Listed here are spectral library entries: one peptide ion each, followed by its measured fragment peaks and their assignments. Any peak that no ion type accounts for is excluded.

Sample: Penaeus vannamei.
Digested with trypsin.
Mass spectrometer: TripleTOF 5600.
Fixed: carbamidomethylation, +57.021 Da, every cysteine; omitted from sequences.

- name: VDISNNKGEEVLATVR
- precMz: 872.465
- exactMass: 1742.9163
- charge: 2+
Ion m/z	INTENSITY	label
175.121	18	y1
215.103	17	b2
328.187	13	b3
397.204	9	b4-18
446.276	24	y4
551.325	11	y10^2+
559.365	23	y5
658.417	12	y6
756.918	9	y14-17^2+
787.476	44	y7
811.397	11	b8-17
828.425	12	b8
863.943	13	parent-17^2+
916.507	48	y8
973.538	100	y9
1101.613	35	y10
1185.599	12	b11
1215.681	19	y11
1312.684	20	y12-17
1329.710	15	y12
1399.728	18	y13-17
1416.740	25	y13
//
Estimated confidence: confident

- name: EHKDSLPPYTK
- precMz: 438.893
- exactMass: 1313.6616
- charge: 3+
Ion m/z	INTENSITY	label
129.102	2	y1-18
233.130	3	PY-28 internal
248.161	6	y2
249.101	6	b2-18
261.122	3	PY internal
267.113	5	b2
346.673	8	b6-18^2+
362.172	4	PYT internal
432.894	13	parent-18^3+
444.244	3	KDSL internal
490.263	3	y4-18
492.211	4	b4-18
508.277	31	y4
510.231	2	b4
579.251	5	b5-18
587.310	4	y5-18
597.260	3	b5
605.330	100	y5
692.340	11	b6-18
710.339	6	b6
789.399	4	b7-18
807.384	3	b7
1048.564	2	y9
//
Estimated confidence: confident

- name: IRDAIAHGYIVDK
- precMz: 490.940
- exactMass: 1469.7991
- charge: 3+
Ion m/z	INTENSITY	label
110.073	5	immonium H
129.104	2	y1-18
130.088	2	y1-17
147.115	2	y1
262.142	4	y2
334.179	2	GYI internal
361.210	2	y3
385.223	1	b3
456.257	3	b4
474.293	1	y4
541.348	2	a5
569.342	6	b5
612.382	5	a6
637.355	2	y5
640.380	20	b6
694.378	9	y6
749.449	3	a7
777.438	1	b7
831.442	4	y7
834.464	11	b8
969.532	6	a9
997.528	9	b9
1082.616	3	a10
1110.612	6	b10
1209.677	2	b11
1324.705	8	b12
1470.818	100	parent
//
Estimated confidence: confident

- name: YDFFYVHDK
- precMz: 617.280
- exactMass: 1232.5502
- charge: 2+
Ion m/z	INTENSITY	label
110.072	13	immonium H
120.081	47	immonium F
136.076	74	immonium Y
147.115	5	y1
235.106	12	DF-28 internal
237.135	12	VH internal
251.103	38	a2
253.094	35	HD internal
262.141	25	y2
263.100	6	DF internal
267.149	19	FF-28 internal
279.098	75	b2
295.143	15	FF internal
311.140	7	FY internal
381.193	6	y3-18
399.195	100	y3
426.158	20	b3
498.264	30	y4
545.240	7	a4
573.229	8	b4
608.271	6	parent-18^2+
661.321	96	y5
955.466	20	y7
1070.497	7	y8
1233.552	52	parent
//
Estimated confidence: confident

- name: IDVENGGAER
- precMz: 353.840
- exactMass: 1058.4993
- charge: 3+
Ion m/z	INTENSITY	label
175.121	10	y1
187.109	12	DV-28 internal
201.124	7	a2
215.104	10	DV internal
229.121	25	b2
286.148	27	y2-18
300.196	4	a3
304.164	100	y2
328.189	20	b3
344.148	6	DVE internal
357.192	6	y3-18
375.201	92	y3
407.201	4	y8-18^2+
429.234	4	a4
432.222	46	y4
457.231	27	b4
489.242	37	y5
571.275	8	b5
585.275	7	y6-18
586.258	10	y6-17
603.283	8	y6
611.273	4	b6-17
628.300	11	b6
668.291	28	b7-17
714.311	18	y7-18
715.303	27	y7-17
732.319	5	y7
739.326	6	b8-17
814.380	10	y8-17
928.420	15	y9-18
//
Estimated confidence: confident

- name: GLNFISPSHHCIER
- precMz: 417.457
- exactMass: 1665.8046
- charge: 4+
Ion m/z	INTENSITY	label
110.071	7	immonium H
120.081	17	immonium F
143.118	36	a2
171.114	11	b2
234.122	41	NF-28 internal
262.119	17	NF internal
285.155	10	b3
374.842	4	y9^3+
432.232	6	b4
461.568	5	y11^3+
499.573	16	y12^3+
577.274	9	y4
609.286	4	y10-18^2+
714.339	30	y5
851.393	5	y6
938.421	15	y7
1017.474	4	y8-18
1035.480	67	y8
1104.507	5	y9-18
1122.510	100	y9
1235.600	65	y10
1382.671	4	y11
1479.689	8	y12-17
1666.822	21	parent
//
Estimated confidence: confident